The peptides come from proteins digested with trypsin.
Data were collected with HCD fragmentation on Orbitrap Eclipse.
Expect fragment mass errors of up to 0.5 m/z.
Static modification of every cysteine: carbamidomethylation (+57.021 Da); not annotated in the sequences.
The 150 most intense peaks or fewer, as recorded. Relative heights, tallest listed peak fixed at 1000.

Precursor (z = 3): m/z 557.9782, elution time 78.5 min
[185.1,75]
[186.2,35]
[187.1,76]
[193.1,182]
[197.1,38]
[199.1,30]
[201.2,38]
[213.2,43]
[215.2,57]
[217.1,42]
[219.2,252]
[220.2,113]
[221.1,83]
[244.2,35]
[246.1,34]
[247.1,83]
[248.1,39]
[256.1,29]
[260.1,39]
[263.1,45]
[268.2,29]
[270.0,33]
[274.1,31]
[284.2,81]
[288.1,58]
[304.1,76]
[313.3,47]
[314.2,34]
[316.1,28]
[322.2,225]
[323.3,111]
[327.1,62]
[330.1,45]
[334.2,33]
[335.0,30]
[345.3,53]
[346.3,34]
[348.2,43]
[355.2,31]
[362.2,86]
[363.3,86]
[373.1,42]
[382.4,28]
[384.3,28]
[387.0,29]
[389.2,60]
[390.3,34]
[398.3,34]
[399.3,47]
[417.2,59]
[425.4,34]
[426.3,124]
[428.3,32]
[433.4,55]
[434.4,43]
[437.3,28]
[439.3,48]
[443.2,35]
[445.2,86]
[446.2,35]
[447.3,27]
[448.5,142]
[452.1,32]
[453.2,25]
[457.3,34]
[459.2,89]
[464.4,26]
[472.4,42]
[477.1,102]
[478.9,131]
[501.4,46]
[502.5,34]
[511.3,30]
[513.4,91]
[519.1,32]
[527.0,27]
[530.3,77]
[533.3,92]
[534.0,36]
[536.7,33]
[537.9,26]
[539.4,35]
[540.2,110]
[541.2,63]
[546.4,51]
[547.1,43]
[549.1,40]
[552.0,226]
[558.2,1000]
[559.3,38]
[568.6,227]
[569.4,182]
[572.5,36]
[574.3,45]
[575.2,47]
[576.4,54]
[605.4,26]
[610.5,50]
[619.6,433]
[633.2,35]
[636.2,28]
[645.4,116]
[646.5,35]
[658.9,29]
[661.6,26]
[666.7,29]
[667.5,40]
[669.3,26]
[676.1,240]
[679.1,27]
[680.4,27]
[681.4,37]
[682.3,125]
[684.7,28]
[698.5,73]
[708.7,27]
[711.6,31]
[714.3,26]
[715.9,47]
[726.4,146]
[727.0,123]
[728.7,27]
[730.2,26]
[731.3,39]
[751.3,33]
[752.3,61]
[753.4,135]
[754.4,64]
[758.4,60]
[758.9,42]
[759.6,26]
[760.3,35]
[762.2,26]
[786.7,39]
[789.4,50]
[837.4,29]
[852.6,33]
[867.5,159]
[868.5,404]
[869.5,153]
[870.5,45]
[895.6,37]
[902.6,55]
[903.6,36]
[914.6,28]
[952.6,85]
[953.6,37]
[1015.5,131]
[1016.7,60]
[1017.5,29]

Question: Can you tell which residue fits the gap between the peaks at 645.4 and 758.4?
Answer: Measured gap 113.0 versus residue mass 113.1: a match to leucine or isoleucine (L/I).

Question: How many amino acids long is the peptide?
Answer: A total of 16 residues.

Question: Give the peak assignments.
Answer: y3 +LGR 345.3, y5 +QT 574.3, y6 +A 645.4, y7 +L 758.4, y8 +H 895.6, y8++ 448.5, y9 +G 952.6, y9++ 477.1, y11++ +AL 568.6, y12++ +T 619.6, y13++ +L 676.1, y14++ +T 726.4, b3 +GYT 322.2, b8++ 389.2, b9 +H 914.6, y4-H2O 428.3, b4-H2O 417.2, a2 193.1, precursor-H2O+++ 552.0, y6 isotope 646.5, y9 isotope 953.6

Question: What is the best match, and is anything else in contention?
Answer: {"GYTLTALGHLAQTLGR": "99%"}